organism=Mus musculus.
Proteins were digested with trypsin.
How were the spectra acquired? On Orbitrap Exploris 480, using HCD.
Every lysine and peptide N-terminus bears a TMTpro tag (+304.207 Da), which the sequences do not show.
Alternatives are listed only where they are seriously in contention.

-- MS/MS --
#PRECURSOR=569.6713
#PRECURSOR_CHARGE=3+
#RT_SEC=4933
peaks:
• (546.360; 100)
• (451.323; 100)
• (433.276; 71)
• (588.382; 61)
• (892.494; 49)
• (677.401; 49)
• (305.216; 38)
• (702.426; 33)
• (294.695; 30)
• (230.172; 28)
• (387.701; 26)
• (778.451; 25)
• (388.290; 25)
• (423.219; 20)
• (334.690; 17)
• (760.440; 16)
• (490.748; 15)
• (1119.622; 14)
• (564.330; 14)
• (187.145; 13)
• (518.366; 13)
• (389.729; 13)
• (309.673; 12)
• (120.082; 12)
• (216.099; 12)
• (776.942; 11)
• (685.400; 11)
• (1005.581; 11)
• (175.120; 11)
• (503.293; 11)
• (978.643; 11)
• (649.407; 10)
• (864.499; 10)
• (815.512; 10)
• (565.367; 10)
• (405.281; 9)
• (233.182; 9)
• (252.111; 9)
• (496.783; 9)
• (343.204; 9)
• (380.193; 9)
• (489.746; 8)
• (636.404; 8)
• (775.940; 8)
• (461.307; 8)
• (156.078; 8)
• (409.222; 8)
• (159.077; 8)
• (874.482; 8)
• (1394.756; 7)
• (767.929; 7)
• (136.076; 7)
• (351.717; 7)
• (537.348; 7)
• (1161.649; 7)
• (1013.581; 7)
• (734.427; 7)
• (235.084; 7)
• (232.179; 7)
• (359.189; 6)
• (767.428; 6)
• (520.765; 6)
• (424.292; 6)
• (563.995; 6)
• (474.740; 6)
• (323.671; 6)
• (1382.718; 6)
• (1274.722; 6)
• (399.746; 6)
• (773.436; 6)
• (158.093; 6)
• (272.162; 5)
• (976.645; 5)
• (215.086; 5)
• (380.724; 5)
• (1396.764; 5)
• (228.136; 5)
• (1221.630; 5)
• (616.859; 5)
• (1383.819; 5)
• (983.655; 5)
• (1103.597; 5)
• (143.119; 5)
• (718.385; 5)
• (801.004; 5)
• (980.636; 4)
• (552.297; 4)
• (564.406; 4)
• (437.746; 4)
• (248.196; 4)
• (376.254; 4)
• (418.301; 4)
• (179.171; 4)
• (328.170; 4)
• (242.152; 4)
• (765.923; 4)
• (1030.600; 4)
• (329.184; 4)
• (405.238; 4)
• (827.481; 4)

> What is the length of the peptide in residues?
9 amino acid residues.

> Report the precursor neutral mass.
The calculation (m/z − 1.00728) × 3 returns 1705.992 Da.

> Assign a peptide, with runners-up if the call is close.
QLMTNLNHK
Certainty: secure
Other candidates: n/a

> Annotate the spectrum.
internal TN 216.099 | internal NL 228.136 | internal NH 252.111 | y2²⁺ 294.695 | cleaved tag 305.216 | internal TNL 329.184 | y3-NH3²⁺ 343.204 | y3²⁺ 351.717 | y4-NH3²⁺ 399.746 | a1 405.281 | b1 433.276 | y1 451.323 | a2 518.366 | b2 546.360 | precursor-NH3³⁺ 563.995 | y2 588.382 | a3 649.407 | b3 677.401 | y3-NH3 685.400 | y3 702.426 | b4-H2O 760.440 | b4 778.451 | y4 815.512 | a5 864.499 | b5-H2O 874.482 | b5 892.494 | b6 1005.581 | y6-NH3 1013.581 | y6 1030.600 | b7 1119.622 | y7 1161.649 | y8 1274.722